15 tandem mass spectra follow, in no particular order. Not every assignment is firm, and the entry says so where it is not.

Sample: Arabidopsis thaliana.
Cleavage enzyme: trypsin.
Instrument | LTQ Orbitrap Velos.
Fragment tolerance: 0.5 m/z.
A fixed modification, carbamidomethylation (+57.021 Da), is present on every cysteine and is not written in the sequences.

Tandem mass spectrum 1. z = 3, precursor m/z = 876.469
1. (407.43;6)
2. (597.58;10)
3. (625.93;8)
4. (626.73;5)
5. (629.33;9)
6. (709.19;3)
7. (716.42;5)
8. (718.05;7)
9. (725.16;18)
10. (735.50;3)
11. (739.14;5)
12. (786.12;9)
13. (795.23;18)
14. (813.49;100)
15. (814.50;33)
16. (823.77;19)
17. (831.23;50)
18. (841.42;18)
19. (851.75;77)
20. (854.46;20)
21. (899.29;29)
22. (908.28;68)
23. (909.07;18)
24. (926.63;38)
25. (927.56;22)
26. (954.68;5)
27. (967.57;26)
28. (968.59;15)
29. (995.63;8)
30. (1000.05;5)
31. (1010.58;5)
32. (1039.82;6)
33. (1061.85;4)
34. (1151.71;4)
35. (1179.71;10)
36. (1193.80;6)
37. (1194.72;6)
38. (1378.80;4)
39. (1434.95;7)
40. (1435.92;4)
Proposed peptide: RPSANGTGILPS[Formyl]PTGPGILPSPAQGTR
Confidence: 20%
Other contenders: RPSANGTGLLPS[Formyl]PTGPGILPSPAQGTR, probability 20%
These differ only by I and L, which have the same mass.
Fragment annotation for the leading candidate: 407.43: y8++, 597.58: y12++, 625.93: y13++, 629.33: y6, 716.42: y7, 718.05: b15++, 725.16: y15++, 786.12: b17-H2O++, 795.23: b17++, 813.49: y8, 814.50: y8 isotope, 831.23: y17++, 851.75: b18++, 854.46: b9, 899.29: b19-H2O++, 908.28: b19++, 926.63: y9, 927.56: y9 isotope, 967.57: b10, 968.59: b10 isotope, 1000.05: b21++, 1151.71: a12, 1179.71: b12, 1193.80: y12, 1434.95: b15, 1435.92: b15 isotope

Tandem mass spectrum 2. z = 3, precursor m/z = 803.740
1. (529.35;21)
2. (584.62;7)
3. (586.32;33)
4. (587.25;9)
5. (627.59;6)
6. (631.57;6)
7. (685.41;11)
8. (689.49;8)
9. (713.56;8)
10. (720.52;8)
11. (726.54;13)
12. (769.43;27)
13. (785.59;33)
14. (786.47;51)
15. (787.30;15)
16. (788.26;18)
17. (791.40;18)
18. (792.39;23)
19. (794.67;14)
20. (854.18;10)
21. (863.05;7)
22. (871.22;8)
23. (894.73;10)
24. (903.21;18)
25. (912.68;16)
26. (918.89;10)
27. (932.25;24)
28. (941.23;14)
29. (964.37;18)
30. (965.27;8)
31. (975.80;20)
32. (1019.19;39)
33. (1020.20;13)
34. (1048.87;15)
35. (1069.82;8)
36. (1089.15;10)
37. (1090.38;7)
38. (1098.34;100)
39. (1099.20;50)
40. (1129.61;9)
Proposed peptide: TLGTSN[Deamidated]GSLVHVIWEEVGPDAAR
Confidence: 65%
Fragment annotation: 529.35: y5, 584.62: b12++, 586.32: y6, 587.25: y6 isotope, 685.41: y7, 713.56: y20+++, 854.18: b16-H2O++, 863.05: b16++, 912.68: b17++, 941.23: b18++, 975.80: y18++, 1019.19: y19++, 1069.82: y20++, 1098.34: y21++, 1129.61: y10

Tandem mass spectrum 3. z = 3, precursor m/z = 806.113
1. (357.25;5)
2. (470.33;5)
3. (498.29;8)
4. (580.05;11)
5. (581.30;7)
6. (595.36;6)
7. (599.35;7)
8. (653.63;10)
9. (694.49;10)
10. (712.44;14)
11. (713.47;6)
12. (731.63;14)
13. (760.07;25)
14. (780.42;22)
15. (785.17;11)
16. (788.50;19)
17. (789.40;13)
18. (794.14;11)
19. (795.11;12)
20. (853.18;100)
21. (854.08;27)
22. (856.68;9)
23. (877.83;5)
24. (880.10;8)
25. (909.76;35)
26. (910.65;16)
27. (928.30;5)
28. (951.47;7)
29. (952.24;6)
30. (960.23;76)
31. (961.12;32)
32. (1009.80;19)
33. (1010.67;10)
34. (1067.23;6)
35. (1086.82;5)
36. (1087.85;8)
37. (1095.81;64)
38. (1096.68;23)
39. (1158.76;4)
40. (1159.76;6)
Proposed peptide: LLGDVTIAN[Deamidated]GGVM[Oxidation]PNIHNLLLPK
Confidence: 85%
Other contenders: LLGDVTIANGGVM[Oxidation]PNIHN[Deamidated]LLLPK, probability 5%; LLGDVTIANGGVM[Oxidation]PN[Deamidated]IHNLLLPK, probability 5%
The site of the modification is ambiguous.
Fragment annotation for the leading candidate: 357.25: y3, 470.33: y4, 498.29: b5, 580.05: y10++, 581.30: b6-H2O, 599.35: b6, 653.63: y11++, 694.49: b7-H2O or y12-NH3++, 712.44: b7, 713.47: b7 isotope, 731.63: y13++, 760.07: y14++, 853.18: y16++, 909.76: y17++, 960.23: y18++, 1009.80: y19++, 1067.23: y20++, 1095.81: y21++, 1158.76: y10

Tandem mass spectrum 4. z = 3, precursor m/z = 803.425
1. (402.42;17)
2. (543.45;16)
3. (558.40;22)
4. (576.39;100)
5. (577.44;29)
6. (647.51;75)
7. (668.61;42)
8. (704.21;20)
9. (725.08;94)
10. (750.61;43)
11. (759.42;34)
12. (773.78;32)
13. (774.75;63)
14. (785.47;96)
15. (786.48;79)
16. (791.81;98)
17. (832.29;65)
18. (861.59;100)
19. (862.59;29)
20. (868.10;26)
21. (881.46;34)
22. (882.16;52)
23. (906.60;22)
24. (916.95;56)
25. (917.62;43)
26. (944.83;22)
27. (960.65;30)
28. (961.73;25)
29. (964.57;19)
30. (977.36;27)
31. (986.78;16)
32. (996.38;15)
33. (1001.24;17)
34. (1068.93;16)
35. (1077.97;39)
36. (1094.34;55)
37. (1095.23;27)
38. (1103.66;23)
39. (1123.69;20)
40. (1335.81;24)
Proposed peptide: [Acetyl]-LVFDEIFKEGDLVDVAGTTIGK
Confidence: 80%
Fragment annotation: 402.42: b3, 558.40: y6-H2O, 576.39: y6, 577.44: y6 isotope, 647.51: y7, 668.61: b11++, 725.08: b12++, 759.42: b6, 774.75: b13++, 832.29: b14++, 861.59: y9, 862.59: y9 isotope, 881.46: b15++, 882.16: y17++, 906.60: b7, 916.95: b16++, 960.65: y10, 996.38: b18++, 1077.97: y20++, 1094.34: b20-H2O++, 1335.81: b11

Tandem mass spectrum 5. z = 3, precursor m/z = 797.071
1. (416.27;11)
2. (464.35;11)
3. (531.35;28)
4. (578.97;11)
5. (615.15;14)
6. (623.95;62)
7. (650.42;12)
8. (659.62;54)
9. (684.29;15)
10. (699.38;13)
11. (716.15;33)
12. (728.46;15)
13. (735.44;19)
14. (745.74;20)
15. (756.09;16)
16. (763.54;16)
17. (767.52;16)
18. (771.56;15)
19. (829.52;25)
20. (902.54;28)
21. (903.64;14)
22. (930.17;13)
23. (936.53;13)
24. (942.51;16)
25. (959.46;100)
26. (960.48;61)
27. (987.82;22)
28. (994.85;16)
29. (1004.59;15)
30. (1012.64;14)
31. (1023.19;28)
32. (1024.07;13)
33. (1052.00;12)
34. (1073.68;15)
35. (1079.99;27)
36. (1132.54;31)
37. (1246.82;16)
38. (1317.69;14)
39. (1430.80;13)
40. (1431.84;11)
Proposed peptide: [Acetyl]-VQLAETYLSQAALGDANADAIGR
Confidence: 70%
Fragment annotation: 416.27: y4, 531.35: y5, 623.95: b11++, 650.42: b12-H2O++, 659.62: b12++, 684.29: b6, 699.38: y7-NH3, 716.15: b13++ or y7, 735.44: b14-H2O++, 902.54: y9, 903.64: y9 isotope, 930.17: b18++, 942.51: b8-H2O or y10-NH3, 959.46: y10, 987.82: b19++, 1023.19: b20++, 1079.99: b21++, 1246.82: b11, 1317.69: b12, 1430.80: b13, 1431.84: b13 isotope

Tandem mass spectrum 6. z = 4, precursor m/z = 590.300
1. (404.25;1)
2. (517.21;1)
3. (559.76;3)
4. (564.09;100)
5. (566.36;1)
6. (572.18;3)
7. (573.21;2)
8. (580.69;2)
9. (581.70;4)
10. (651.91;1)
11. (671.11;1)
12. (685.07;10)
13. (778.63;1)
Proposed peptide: LAM[Oxidation]QKSQN[Deamidated]AELRSQFEGLYK
Confidence: 15%
Other contenders: LAM[Oxidation]Q[Deamidated]KSQNAELRSQFEGLYK, probability 10%; LAM[Oxidation]QKSQ[Deamidated]NAELRSQFEGLYK, probability 10%
The site of the modification is ambiguous.
Fragment annotation for the leading candidate: 559.76: b10++, 564.09: y9++, 685.07: y11++ or b12-H2O++

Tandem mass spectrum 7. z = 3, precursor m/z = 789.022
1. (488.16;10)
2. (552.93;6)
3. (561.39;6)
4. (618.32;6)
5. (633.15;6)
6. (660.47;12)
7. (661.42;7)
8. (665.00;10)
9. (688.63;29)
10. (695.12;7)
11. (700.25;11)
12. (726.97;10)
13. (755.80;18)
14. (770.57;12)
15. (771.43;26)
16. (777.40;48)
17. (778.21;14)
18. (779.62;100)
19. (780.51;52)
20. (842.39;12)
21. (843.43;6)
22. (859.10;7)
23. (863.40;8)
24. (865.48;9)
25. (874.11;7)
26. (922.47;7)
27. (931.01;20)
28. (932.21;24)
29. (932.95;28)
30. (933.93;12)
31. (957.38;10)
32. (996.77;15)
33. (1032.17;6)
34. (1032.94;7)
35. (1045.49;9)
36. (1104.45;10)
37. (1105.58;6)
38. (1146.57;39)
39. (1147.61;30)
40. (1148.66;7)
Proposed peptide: VSDAKGDENESKFDSHWQER at M+1
Confidence: 90%
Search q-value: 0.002
Fragment annotation: 552.93: y8++, 618.32: y4, 660.47: y10++, 665.00: y16+++, 688.63: y17+++, 726.97: y18+++, 755.80: y19+++, 842.39: y6, 843.43: y6 isotope, 874.11: b16++, 932.21: y15++, 957.38: y7, 996.77: y16++, 1032.17: y17++, 1045.49: b10, 1104.45: y8, 1105.58: y8 isotope

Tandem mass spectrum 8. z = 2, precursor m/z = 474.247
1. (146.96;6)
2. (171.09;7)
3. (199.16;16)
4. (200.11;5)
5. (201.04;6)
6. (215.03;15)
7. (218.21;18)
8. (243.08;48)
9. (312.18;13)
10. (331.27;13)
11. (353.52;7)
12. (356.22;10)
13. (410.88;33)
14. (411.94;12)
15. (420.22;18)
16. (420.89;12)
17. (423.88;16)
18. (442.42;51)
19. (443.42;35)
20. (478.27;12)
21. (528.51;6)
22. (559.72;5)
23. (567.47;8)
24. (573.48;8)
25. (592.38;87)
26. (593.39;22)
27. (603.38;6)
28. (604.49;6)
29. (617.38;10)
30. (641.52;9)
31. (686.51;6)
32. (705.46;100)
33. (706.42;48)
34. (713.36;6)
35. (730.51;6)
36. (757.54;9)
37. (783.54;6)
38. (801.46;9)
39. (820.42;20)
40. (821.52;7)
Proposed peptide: [Delta:H(2)C(2)]-TDLNM[Oxidation]LAK
Confidence: 75%
Fragment annotation: 215.03: a2, 218.21: y2, 243.08: b2, 331.27: y3, 353.52: y6++, 356.22: b3, 410.88: y7++, 478.27: y4, 592.38: y5, 593.39: y5 isotope, 617.38: b5, 705.46: y6, 706.42: y6 isotope, 713.36: b6-NH3, 730.51: b6, 783.54: b7-H2O, 801.46: b7, 820.42: y7, 821.52: y7 isotope

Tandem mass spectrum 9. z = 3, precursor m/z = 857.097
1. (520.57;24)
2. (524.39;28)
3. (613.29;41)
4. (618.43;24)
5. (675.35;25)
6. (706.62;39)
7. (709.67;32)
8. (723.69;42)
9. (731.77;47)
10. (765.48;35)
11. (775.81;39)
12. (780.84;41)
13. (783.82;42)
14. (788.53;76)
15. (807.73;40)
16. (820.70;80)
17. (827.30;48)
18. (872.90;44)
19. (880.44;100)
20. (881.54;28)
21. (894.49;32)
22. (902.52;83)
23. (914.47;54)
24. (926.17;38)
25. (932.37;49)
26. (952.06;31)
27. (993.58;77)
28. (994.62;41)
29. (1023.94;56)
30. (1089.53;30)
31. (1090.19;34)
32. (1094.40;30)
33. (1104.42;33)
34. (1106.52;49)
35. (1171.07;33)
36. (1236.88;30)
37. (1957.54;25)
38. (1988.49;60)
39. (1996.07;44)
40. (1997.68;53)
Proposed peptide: LFGEAPHLPDSAINLLDELCSTR at M+1
Confidence: 90%
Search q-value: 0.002
Fragment annotation: 618.43: b12++ or y5-H2O, 731.77: b14++, 765.48: y6, 788.53: b15++, 880.44: y7, 881.54: y7 isotope, 902.52: b17++, 993.58: y8, 994.62: y8 isotope, 1023.94: b19++, 1089.53: y9-NH3, 1094.40: b20-H2O++, 1106.52: y9

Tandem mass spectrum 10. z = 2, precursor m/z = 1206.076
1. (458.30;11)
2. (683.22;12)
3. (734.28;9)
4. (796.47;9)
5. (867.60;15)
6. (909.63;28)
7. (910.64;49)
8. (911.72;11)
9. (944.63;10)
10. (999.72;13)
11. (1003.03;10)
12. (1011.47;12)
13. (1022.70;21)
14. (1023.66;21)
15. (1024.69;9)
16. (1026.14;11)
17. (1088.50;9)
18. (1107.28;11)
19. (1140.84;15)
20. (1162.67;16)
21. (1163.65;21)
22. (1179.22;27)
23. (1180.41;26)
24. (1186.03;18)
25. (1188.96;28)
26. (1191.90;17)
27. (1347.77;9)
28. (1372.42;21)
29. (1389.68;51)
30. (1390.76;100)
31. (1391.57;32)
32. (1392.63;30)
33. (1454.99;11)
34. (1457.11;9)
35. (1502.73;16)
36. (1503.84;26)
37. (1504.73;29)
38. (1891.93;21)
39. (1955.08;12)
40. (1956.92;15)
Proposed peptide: [Delta:H(2)C(2)]-FGQVPAGLIIPDPATNDSAPM[Oxidation]EE
Confidence: 40%
Fragment annotation: 458.30: b4, 796.47: b8, 909.63: b9, 1022.70: b10, 1389.68: y13, 1502.73: y14, 1503.84: b15, 1504.73: b15 isotope

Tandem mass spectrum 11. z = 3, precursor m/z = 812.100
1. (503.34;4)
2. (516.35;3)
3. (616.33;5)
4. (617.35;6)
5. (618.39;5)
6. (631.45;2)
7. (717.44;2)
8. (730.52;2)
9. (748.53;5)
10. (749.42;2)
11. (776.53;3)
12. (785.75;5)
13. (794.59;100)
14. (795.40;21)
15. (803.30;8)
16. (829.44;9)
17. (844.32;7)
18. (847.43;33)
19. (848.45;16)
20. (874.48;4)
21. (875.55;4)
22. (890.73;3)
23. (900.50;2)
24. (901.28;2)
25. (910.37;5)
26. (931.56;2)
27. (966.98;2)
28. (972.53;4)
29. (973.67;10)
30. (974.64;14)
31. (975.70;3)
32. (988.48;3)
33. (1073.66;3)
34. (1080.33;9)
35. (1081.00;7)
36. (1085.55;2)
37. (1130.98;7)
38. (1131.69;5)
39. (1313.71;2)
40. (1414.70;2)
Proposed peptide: DGTTLFLVPPSDFLTDVLQVTR
Confidence: 90%
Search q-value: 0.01
Fragment annotation: 503.34: y4, 616.33: y5, 617.35: b6-H2O, 730.52: b7-H2O, 748.53: b7, 749.42: b7 isotope, 794.59: y14++, 829.44: b8-H2O, 847.43: b8, 848.45: b8 isotope, 900.50: y16++, 931.56: y8, 973.67: y17++, 1080.33: b20++, 1131.69: y20++

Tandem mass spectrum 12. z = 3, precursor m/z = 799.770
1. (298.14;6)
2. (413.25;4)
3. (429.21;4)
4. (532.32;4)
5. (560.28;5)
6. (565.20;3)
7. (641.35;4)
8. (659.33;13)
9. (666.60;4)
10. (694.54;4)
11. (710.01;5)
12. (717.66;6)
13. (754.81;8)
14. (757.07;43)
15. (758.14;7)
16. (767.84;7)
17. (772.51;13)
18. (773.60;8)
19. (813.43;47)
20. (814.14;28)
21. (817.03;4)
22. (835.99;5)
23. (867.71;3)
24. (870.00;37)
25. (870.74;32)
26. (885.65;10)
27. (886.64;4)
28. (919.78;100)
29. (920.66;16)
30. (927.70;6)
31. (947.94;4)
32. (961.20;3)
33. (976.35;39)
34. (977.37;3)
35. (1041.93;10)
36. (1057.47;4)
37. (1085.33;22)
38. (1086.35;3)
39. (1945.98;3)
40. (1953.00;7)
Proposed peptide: DLSMIVLLPNEIDGLQKLEEK
Confidence: 90%
Fragment annotation: 298.14: b3-H2O, 429.21: b4-H2O, 532.32: a5, 560.28: b5, 641.35: b6-H2O, 659.33: b6, 757.07: y13++, 772.51: b7, 773.60: b7 isotope, 813.43: y14++, 870.00: y15++, 885.65: b8, 886.64: b8 isotope, 919.78: y16++, 927.70: y8-NH3, 976.35: y17++, 1041.93: y18++, 1085.33: y19++

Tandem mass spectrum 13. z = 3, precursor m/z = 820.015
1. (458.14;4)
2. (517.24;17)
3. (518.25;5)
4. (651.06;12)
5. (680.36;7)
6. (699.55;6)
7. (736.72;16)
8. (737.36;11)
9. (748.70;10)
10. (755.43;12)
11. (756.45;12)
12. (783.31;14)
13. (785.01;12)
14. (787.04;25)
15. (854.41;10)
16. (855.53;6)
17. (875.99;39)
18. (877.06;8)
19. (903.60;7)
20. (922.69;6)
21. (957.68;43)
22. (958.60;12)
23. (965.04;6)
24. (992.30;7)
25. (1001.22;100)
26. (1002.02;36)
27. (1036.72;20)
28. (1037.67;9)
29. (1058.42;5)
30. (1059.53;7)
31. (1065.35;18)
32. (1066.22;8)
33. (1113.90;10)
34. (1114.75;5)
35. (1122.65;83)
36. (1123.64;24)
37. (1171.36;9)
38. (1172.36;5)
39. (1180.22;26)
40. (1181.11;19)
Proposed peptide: VDN[Deamidated]GASYDYGDNKGFSSYPSEGK
Confidence: 70%
Fragment annotation: 458.14: b5, 517.24: y5, 518.25: y5 isotope, 651.06: y12++, 680.36: y6, 699.55: y13-H2O++, 736.72: y14++, 748.70: y21+++, 787.04: y22+++, 854.41: y8, 855.53: y8 isotope, 875.99: y16++, 957.68: y17++, 1001.22: y18++ or y9, 1036.72: y19++, 1058.42: y10, 1065.35: y20++, 1122.65: y21++, 1180.22: y22++

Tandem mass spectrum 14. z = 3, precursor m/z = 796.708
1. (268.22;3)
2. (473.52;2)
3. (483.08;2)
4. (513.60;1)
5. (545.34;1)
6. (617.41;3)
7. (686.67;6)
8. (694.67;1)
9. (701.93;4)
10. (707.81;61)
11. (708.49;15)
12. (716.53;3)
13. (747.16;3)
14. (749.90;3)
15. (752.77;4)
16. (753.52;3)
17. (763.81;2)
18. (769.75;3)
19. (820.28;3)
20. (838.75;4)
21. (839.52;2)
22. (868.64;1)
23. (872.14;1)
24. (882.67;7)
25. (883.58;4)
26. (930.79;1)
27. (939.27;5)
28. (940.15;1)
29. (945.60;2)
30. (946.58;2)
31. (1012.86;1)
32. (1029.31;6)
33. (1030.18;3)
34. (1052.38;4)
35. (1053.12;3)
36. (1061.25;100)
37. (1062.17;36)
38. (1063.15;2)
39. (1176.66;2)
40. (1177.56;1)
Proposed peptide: [Delta:H(2)C(2)]-LQPM[Oxidation]ISGDGQGTTDGEVDKNQR
Confidence: 35%
Fragment annotation: 268.22: b2, 473.52: y8++, 707.81: y20+++, 882.67: y17++, 939.27: y18++, 945.60: y8, 946.58: y8 isotope, 1061.25: y20++

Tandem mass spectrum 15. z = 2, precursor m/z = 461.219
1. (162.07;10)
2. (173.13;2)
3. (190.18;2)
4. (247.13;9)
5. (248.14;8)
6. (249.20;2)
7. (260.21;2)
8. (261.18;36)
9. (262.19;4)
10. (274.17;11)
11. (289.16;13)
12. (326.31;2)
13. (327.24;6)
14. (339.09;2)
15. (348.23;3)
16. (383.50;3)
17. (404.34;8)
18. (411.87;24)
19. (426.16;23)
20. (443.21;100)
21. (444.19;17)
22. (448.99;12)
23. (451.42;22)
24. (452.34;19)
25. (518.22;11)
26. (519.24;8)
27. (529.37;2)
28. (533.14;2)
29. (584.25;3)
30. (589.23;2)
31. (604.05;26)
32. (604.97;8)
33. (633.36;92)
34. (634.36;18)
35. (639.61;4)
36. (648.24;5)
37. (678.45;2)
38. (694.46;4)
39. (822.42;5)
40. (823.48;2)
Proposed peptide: unassigned